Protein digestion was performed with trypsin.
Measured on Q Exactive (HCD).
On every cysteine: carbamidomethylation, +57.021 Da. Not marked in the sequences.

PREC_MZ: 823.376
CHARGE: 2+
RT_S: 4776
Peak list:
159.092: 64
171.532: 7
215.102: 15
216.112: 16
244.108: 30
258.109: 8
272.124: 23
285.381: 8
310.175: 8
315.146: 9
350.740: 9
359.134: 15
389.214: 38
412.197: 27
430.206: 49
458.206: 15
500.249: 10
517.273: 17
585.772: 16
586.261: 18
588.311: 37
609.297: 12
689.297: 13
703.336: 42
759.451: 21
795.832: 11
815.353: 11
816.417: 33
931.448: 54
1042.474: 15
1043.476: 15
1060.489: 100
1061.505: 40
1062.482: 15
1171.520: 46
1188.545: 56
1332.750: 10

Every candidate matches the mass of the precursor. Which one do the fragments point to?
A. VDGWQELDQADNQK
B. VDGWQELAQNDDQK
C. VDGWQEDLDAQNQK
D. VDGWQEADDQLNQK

The answer is C. b and y ions with a match: 9 for A, 7 for B, 12 for C and 8 for D.

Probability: 99%
Assignments:
389.214  y3 +NQK
517.273  y4 +Q
588.311  y5 +A
703.336  y6 +D
816.417  y7 +L
931.448  y8 +D
1060.489  y9 +E
1188.545  y10 +Q
215.102  b2 +VD
272.124  b3 +G
458.206  b4 +W
586.261  b5 +Q
500.249  y4-NH3
1042.474  y9-H2O
1171.520  y10-NH3
585.772  y10-H2O++
430.206  a4
216.112  GW-CO internal
244.108  GW internal
258.109  QE internal
315.146  WQ internal
359.134  DGW internal
159.092  imm W
1043.476  y9-H2O M+1